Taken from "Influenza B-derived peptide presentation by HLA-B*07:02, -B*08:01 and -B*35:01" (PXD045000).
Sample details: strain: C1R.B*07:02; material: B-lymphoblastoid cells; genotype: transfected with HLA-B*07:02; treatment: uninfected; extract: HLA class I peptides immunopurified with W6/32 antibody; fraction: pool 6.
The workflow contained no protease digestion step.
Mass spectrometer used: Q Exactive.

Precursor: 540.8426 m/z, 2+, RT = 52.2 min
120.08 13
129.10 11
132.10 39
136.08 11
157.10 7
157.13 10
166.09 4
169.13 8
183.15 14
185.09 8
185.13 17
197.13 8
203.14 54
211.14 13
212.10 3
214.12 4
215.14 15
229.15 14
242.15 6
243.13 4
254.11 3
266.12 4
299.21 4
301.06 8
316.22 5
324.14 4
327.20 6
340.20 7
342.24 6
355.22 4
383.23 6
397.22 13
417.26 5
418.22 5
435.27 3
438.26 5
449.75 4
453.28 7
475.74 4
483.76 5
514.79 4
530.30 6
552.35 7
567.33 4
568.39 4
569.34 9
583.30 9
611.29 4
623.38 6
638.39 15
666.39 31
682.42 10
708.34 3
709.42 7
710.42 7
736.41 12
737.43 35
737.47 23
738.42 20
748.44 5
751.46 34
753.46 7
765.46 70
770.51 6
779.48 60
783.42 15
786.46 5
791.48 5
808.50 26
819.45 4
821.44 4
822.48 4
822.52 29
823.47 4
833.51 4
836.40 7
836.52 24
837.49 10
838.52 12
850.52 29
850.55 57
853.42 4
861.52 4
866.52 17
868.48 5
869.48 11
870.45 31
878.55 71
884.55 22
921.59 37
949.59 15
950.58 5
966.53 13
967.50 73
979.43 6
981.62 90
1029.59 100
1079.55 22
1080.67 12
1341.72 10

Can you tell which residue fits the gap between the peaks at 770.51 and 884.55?
For a gap of 114.04, the match is asparagine (N), with residue mass 114.04.

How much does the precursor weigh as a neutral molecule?
1079.671 Da = 2 × (m/z − 1.00728).

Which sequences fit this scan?
* VPNKLGGVLAL, 0.99

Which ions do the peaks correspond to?
y1 = 132.10 | a2 = 169.13 | y2-H2O = 185.13 | b2 = 197.13 | y2 = 203.14 | int. GGV = 214.12 | int. KLG = 299.21 | y3 = 316.22 | int. LGGV = 327.20 | int. PNK = 340.20 | b8++ = 383.23 | int. PNKL = 453.28 | b5 = 552.35 | int. PNKLGG = 567.33 | b7 = 666.39 | a8 = 737.47 | b8 = 765.46 | y8 = 770.51 | a9 = 850.55 | b9-NH3 = 861.52 | b9 = 878.55 | y9 = 884.55 | a10 = 921.59 | b10 = 949.59 | y10 = 981.62

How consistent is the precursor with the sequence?
The expected m/z is 540.8424, making the error +0.3 ppm.

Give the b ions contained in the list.
b2, b5, b7, b8, b9 and b10.

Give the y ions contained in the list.
y1, y2, y3, y8, y9 and y10.

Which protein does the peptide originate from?
Cytochrome b (MT-CYB, P00156), residues 284 to 294.